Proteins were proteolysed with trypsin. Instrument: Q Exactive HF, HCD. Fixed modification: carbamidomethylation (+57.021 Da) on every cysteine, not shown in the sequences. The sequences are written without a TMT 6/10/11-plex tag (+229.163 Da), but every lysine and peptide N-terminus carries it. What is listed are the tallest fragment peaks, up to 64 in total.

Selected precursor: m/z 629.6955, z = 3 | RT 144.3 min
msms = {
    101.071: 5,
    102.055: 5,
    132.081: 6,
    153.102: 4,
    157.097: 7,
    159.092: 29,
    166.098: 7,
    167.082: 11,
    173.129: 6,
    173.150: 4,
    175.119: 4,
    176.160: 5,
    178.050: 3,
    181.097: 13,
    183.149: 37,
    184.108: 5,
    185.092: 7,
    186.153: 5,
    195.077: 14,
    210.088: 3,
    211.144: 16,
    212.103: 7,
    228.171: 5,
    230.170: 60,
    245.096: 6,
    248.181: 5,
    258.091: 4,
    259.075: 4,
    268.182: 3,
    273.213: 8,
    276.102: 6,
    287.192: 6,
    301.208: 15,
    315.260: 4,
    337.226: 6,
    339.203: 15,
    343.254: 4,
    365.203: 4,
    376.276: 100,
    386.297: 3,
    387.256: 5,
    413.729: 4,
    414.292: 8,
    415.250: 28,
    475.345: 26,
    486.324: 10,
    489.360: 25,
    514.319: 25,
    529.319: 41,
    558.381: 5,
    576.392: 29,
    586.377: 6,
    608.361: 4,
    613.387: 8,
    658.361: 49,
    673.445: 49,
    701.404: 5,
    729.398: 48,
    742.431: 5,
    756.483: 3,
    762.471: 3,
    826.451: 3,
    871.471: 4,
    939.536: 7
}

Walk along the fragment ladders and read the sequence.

Since the precursor at m/z 629.6955 has charge 3+, its neutral mass is 1886.065 Da.

y ladder as read from the C-terminus, with water plus a proton (19.018) as the base:
y1 376.276: +357.258 = K(+229.16)
y2 489.360: +113.084 = L/I
y3 576.392: +87.032 = S
y4 673.445: +97.053 = P
MH+ exceeds the last y ion by 1213.63, corresponding to a stretch of undetermined residues

In the b series, reading runs from the N-terminus and begins at a proton (1.007):
b1 301.208: +300.201 = A with the terminal +229.16
b2 414.292: +113.084 = L/I
b3 529.319: +115.027 = D
b4 658.361: +129.042 = E
b5 729.398: +71.037 = A
b6 826.451: +97.053 = P
b7 939.536: +113.085 = L/I

Given the precursor mass, the b ion at 939.536 and the y ion at 673.445 break bonds that are 275.10 apart: a mass that would fit M(+15.99) + Q

Result: ALDEAPL[275.10 Da]PSLK, incomplete where a mass is shown. Any L could be I.

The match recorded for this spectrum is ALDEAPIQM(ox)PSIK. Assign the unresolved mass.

Gap 275.10 -> QM(ox) (275.094)
The peptide's calculated mass is 1886.059 Da.

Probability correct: 99%
Ion assignments: {"imm. Q": 101.071, "imm. E": 102.055, "internal PS-CO": 157.097, "internal PS-H2O": 167.082, "internal PI-CO": 183.149, "internal PS": 185.092, "internal PI": 211.144, "tag ion": 230.170, "internal M(ox)P": 245.096, "a1": 273.213, "internal QM(ox)": 276.102, "b1": 301.208, "y4++": 337.226, "internal PIQ": 339.203, "y1": 376.276, "a2": 386.297, "b2": 414.292, "y2": 489.360, "b3": 529.319, "y3-H2O": 558.381, "y3": 576.392, "prec-CH4SO+++": 608.361, "b4": 658.361, "y4": 673.445, "a5": 701.404, "b5": 729.398, "y5-CH4SO": 756.483, "b6": 826.451, "b7": 939.536}